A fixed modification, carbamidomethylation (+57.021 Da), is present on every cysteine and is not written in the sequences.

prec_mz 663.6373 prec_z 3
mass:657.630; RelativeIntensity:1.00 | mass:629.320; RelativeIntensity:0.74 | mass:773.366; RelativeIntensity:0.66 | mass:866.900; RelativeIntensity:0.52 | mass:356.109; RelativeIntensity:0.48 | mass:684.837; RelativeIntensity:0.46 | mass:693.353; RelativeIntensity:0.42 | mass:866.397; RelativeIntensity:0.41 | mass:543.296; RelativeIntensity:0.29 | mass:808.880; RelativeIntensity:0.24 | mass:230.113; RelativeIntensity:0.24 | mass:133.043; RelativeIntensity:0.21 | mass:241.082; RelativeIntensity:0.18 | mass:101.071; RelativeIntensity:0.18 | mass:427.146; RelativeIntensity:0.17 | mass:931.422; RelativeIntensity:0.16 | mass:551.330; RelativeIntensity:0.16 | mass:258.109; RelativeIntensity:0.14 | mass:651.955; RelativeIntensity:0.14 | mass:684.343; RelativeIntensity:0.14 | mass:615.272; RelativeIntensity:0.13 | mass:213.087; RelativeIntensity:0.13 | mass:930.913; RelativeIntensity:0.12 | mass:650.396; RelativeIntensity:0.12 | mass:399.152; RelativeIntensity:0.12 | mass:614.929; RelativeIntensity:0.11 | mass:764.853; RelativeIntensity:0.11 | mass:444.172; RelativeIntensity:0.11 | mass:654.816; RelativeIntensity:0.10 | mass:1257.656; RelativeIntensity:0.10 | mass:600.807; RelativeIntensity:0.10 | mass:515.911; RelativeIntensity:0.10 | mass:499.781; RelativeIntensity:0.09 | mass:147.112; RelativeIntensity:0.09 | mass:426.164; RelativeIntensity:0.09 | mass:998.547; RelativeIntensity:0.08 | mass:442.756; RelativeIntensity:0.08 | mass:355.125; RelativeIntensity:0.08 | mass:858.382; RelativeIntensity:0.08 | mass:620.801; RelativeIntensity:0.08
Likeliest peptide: QEDACQGDSGGPHVTRFK
Reliability: 99%
Formula: C81H125N27O30S; Calculated mass: 1987.8806 Da; Bonds covered: 13 of 17; Source protein: Coagulation factor X (F10, P00742); Species: Homo sapiens; Neutral mass: 1987.890 Da; Residues whose order the peaks leave open: P12-H13, T15-F17
Assignments: a1 = 101.071, C(cam) immonium = 133.043, y1 = 147.112, a2 = 230.113, b2-NH3 = 241.082, b2 = 258.109, b3-H2O = 355.125, b3-NH3 = 356.109, b4-H2O = 426.164, b4-NH3 = 427.146, y7++ = 442.756, b4 = 444.172, y9++ = 499.781, y10++ = 543.296, y4 = 551.330, y11++ = 600.807, y12-NH3++ = 620.801, y12++ = 629.320, y5 = 650.396, precursor-H2O+++ = 657.630, y13-H2O++ = 684.343, y13-NH3++ = 684.837, y13++ = 693.353, y14-NH3++ = 764.853, y14++ = 773.366, y15++ = 808.880, y16++ = 866.397, y16++ isotope = 866.900, y17++ = 930.913, y17++ isotope = 931.422, y9 = 998.547

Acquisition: The sample was obtained from Homo sapiens. Digestion of the proteins employed trypsin. Ions fragmented via HCD.